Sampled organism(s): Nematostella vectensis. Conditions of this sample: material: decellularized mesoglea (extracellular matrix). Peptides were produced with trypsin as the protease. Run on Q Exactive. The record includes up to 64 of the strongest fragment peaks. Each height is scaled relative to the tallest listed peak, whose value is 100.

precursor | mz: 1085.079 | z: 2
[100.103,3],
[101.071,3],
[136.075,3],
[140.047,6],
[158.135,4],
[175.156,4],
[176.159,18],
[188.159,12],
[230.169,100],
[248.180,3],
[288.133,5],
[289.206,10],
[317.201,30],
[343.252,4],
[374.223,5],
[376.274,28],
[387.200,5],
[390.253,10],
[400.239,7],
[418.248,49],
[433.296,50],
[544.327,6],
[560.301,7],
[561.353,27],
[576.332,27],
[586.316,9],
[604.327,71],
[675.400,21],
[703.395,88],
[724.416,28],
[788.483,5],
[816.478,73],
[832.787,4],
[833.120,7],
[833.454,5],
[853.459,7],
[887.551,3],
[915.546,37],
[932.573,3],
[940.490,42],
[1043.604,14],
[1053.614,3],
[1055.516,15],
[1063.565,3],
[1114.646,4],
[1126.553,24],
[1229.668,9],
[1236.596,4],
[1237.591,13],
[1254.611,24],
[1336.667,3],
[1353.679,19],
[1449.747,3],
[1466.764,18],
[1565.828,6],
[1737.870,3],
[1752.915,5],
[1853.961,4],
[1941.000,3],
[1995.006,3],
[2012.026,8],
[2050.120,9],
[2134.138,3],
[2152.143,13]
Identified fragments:
376.27 y1 +K(tmt)
433.30 y2 +G
561.35 y3 +Q
724.42 y4 +Y
853.46 y5 +E
940.49 y6 +S
1055.52 y7 +D
1126.55 y8 +A
1254.61 y9 +Q
1353.68 y10 +V
1466.76 y11 +L
1565.83 y12 +V
317.20 b1 +(tmt)-S
418.25 b2 +T
604.33 b3 +W
703.40 b4 +V
816.48 b5 +L
915.55 b6 +V
1043.60 b7 +Q
1114.65 b8 +A
1229.67 b9 +D
544.33 y3-NH3
1236.60 y9-H2O
1237.59 y9-NH3
1449.75 y11-NH3
400.24 b2-H2O
586.32 b3-H2O
289.21 a1
390.25 a2
576.33 a3
675.40 a4
788.48 a5
887.55 a6
288.13 int TW
387.20 int TWV
101.07 imm(Q)
136.08 imm(Y)
230.17 cleaved tag
Best match: (tmt)-STWVLVQADSEYQGK(tmt)
Conf.: 99%
Formula: C92[13C]8H155N21[15N]2O30 | Matched intensity: 86% | Bonds covered: 14 of 14 | Protein match: Mitochondrial import receptor subunit TOM40 homolog (NEMVEDRAFT_v1g243212, A7S6J4) | Neutral mass: 2168.143 Da | Residues whose order the peaks leave open: none